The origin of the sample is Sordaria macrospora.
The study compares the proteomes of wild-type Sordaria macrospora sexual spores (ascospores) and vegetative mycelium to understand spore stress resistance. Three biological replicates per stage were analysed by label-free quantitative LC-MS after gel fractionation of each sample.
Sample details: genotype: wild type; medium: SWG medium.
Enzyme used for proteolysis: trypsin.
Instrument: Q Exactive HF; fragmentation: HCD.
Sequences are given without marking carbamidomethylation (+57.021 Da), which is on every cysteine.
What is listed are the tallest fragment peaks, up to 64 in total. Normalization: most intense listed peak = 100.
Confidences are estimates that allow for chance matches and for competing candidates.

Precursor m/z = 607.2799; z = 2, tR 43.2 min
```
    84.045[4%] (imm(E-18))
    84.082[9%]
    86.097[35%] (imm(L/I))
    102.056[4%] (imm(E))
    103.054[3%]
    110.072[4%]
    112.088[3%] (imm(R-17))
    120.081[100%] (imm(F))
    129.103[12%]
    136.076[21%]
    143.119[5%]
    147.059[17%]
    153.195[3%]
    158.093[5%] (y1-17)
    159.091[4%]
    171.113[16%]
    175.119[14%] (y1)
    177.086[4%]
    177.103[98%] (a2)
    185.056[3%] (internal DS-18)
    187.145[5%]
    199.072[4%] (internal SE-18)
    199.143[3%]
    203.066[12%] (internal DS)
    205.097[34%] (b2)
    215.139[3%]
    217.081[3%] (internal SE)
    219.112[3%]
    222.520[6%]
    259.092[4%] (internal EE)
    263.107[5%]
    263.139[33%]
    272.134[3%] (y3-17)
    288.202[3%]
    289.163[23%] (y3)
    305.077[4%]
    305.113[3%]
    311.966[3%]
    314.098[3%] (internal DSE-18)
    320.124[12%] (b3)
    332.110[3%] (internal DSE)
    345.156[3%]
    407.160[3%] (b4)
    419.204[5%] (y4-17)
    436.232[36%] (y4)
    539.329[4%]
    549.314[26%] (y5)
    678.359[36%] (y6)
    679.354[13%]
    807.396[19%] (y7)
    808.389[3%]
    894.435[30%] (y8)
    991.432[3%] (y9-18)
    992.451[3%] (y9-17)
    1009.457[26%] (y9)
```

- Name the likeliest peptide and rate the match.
    GFDSEEIFGGR [0.99]

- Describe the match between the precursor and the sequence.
  The theoretical value, m/z 607.2778, yields a relative error of +3.4 ppm.

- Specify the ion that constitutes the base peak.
  The ion imm(F) accounts for m/z 120.081: the immonium ion of phenylalanine.

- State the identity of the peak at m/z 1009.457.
  Assignment for m/z 1009.457: y9, i.e. the last 9 residues (DSEEIFGGR), charge 1+.